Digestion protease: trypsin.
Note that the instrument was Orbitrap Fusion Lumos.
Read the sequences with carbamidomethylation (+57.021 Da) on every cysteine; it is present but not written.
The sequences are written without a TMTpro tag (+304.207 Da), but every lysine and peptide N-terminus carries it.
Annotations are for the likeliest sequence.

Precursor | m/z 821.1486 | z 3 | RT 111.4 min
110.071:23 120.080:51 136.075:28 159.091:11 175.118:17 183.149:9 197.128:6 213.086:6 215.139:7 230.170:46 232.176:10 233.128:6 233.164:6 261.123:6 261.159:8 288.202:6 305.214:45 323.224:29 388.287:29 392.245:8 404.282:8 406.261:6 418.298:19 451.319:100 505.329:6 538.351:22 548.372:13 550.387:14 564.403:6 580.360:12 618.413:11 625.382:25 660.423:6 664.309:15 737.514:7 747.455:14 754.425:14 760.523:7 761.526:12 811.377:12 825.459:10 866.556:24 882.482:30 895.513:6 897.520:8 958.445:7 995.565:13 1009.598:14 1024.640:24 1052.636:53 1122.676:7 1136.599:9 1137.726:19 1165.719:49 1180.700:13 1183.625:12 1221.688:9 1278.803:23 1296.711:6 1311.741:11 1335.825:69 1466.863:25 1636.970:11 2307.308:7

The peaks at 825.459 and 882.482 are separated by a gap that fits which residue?
The gap amounts to 57.023; the matching residue is glycine (G) at residue mass 57.021.

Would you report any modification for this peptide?
No.

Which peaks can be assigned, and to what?
y1	451.319
y2	538.351
y3	625.382
y4	754.425
y5	825.459
y6	882.482
y7	995.565
y9	1183.625
y10	1296.711
b1	737.514
b2	866.556
b3	1052.636
b4	1165.719
b5	1278.803
b6	1335.825
b7	1466.863
b9	1636.970
a3	1024.640
a4	1137.726
W immonium	159.091
whole tag	305.214

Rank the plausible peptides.
KEWLLGMLGAESSK
Estimated probability: 99%

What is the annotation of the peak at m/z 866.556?
Ion b2 is the peak at m/z 866.556: the first 2 residues (KE), charge 1+.

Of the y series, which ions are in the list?
y1, y2, y3, y4, y5, y6, y7, y9 and y10.

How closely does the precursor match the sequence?
The theoretical m/z is 821.1483, which gives an error of +0.3 ppm.